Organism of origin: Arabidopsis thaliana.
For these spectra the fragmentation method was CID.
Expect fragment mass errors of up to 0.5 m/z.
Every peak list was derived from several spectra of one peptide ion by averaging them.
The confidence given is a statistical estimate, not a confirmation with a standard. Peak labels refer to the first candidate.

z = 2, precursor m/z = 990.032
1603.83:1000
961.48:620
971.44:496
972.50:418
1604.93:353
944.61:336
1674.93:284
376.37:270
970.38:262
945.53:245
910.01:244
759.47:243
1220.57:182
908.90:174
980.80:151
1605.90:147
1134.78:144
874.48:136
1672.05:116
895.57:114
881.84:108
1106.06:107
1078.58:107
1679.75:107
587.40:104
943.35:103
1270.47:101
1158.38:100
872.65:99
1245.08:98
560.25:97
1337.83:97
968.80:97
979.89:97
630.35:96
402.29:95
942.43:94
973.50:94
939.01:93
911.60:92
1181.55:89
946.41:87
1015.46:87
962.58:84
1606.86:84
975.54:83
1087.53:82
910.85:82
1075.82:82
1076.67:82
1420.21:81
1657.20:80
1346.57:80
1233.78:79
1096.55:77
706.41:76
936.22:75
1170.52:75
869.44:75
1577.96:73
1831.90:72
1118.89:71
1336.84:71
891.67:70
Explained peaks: 402.29 [y4]; 630.35 [y6]; 759.47 [y7]; 874.48 [y8]; 1134.78 [y10]; 1233.78 [y11]; 1346.57 [y12]; 1603.83 [y14]; 376.37 [b1]; 1220.57 [b8]; 1577.96 [b11]; 1604.93 [y14+i]
First choice: [+304.2054]-APC[+57.0215]IVFIDEIDAVGR, very strong
Modifications: an iTRAQ 8-plex tag on the N-terminus and carbamidomethylation on C3
Molecular formula: C81[13C]7H143N22[15N]O26S
Intensity explained: 28%